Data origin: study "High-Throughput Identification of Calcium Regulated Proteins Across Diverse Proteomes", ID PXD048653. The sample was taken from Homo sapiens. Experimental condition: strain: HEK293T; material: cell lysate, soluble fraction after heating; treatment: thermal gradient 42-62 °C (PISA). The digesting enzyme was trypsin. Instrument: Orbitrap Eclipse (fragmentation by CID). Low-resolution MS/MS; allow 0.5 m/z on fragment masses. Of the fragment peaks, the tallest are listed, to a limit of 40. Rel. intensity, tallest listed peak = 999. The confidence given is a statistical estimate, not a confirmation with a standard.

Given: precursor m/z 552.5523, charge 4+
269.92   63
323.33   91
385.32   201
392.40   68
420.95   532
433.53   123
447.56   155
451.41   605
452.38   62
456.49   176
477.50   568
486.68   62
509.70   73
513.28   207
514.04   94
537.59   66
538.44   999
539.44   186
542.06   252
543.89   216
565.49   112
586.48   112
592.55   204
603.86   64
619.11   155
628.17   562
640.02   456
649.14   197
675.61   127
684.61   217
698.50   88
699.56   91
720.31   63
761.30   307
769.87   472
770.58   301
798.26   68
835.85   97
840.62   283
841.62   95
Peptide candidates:
1) [TMTpro]-TYEAALETIQNMSK[TMTpro], 0.99
Chemical formula: C84[13C]14H161N19[15N]4O31S
Monoisotopic mass: 2206.1801 Da
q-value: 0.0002
Protein match: 26S proteasome non-ATPase regulatory subunit 11 (PSMD11, O00231)
Position in protein: 396-409
Precursor neutral mass: 2206.180 Da
Residues whose order the peaks leave open: T1-E3
Fragment ions:
m/z 269.92: y2²⁺
m/z 392.40: y4²⁺
m/z 420.95: b5²⁺
m/z 451.41: y1
m/z 452.38: y1 13C
m/z 456.49: y5²⁺
m/z 477.50: b6²⁺
m/z 538.44: y2
m/z 539.44: y2 13C
m/z 542.06: b7²⁺
m/z 592.55: b8²⁺
m/z 619.11: y8-H2O²⁺
m/z 628.17: y8²⁺
m/z 640.02: b9-H2O²⁺
m/z 649.14: b9²⁺
m/z 675.61: y9-H2O²⁺
m/z 684.61: y9²⁺
m/z 698.50: b3
m/z 720.31: y10²⁺
m/z 761.30: b11-H2O²⁺
m/z 769.87: b11²⁺
m/z 835.85: b12²⁺
m/z 840.62: b5
m/z 841.62: b5 13C